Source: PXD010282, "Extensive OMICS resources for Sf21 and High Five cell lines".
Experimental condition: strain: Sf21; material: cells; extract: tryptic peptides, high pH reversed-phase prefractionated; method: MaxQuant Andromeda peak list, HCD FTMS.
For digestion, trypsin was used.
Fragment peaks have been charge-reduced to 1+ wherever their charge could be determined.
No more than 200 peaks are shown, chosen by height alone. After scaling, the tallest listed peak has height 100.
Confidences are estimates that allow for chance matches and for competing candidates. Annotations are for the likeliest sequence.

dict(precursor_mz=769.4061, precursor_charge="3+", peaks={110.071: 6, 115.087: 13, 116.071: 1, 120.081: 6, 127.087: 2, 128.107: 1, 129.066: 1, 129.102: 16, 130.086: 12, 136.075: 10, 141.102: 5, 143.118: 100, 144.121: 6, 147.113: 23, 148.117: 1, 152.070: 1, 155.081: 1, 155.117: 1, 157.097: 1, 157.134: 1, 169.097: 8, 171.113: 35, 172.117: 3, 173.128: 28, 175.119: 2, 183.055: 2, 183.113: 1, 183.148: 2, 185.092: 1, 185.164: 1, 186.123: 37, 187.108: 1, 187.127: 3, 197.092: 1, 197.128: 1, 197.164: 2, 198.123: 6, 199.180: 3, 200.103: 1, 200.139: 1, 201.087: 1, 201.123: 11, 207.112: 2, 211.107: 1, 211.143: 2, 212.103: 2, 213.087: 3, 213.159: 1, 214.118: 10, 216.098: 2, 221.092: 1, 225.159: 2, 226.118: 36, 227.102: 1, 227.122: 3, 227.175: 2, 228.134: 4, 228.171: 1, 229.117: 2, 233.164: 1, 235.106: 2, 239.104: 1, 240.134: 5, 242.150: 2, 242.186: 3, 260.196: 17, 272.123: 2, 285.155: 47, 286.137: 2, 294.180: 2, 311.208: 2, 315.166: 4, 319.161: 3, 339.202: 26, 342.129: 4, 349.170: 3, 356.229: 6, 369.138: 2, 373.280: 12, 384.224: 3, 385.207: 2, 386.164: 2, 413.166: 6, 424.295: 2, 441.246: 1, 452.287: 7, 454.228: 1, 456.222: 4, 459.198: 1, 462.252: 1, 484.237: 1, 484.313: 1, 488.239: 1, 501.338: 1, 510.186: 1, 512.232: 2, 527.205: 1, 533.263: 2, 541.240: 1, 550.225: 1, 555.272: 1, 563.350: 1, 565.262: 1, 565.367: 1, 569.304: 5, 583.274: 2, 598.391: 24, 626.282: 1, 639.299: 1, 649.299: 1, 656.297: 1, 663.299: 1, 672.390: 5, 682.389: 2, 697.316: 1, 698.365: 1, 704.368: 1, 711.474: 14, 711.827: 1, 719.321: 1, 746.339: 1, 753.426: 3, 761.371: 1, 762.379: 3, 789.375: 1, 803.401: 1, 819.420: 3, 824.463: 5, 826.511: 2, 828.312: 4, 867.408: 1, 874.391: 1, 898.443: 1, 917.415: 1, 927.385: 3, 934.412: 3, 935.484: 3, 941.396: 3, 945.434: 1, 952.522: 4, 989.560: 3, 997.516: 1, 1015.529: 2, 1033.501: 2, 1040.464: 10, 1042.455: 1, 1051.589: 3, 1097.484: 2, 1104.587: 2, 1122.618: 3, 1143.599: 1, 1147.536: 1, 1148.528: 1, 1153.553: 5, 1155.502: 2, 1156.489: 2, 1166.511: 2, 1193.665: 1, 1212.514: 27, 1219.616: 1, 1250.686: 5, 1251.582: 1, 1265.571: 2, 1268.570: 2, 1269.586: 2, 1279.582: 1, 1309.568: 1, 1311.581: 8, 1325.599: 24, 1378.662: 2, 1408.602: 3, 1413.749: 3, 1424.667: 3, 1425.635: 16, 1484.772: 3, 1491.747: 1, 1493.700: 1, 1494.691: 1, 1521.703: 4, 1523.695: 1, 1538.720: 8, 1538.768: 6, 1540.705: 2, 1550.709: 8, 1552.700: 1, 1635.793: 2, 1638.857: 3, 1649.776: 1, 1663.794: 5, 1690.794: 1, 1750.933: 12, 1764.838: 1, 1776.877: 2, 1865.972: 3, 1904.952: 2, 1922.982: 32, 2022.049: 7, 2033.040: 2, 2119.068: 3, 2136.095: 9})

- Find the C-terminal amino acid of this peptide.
  Residue: lysine (K).

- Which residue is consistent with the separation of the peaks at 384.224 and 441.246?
  The separation is 57.022, consistent with glycine (G) at residue mass 57.021.

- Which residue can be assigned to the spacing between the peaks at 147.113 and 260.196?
  For a gap of 113.083, the match is leucine or isoleucine (L/I), with residue mass 113.084.

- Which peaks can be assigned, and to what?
  y1 +K at 147.113; y2 +L at 260.196; y3 +L at 373.280; y4 +Q at 501.338; y5 +P at 598.391; y6 +L at 711.474; y8 +YD at 989.560; y9 +D at 1104.587; y10 +D at 1219.616; y14 at 1750.933; y15 +D at 1865.972; y16 +G at 1922.982; y17 +V at 2022.049; y18 +N at 2136.095; b2 +GI at 171.113; b3 +N at 285.155; b4 +V at 384.224; b5 +G at 441.246; y1-H2O at 129.102; y1-NH3 at 130.086; y2-H2O at 242.186; y4-NH3 at 484.313; y18-NH3 at 2119.068; b15-H2O at 1690.794; a2 at 143.118; a4 at 356.229; int(VG) at 157.097; int(LP-CO) at 183.148; int(LV-CO) at 185.164; int(NV-CO) at 186.123; int(PQ-CO) at 198.123; int(LL-CO) at 199.180; int(IN-CO) at 200.139; int(DL-CO) at 201.123; int(LP) at 211.143; int(LV) at 213.159; int(NV) at 214.118; int(PQ) at 226.118; int(LL) at 227.175; int(IN) at 228.134; int(DL) at 229.117; int(QL) at 242.150; int(VGD) at 272.123; int(GDL) at 286.137; int(LPQ) at 339.202; int(VGDL) at 385.207; int(NVGD) at 386.164; int(LPQL) at 452.287; int(DLPQ) at 454.228; int(YRDD) at 550.225; imm. Y at 136.075; a2 M+1 at 144.121; y1 M+1 at 148.117; b2 M+1 at 172.117; int(NV-CO) M+1 at 187.127; int(PQ) M+1 at 227.122

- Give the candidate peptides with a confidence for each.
  1) GINVGDLVYRDDYDLPQLLK, probability 99%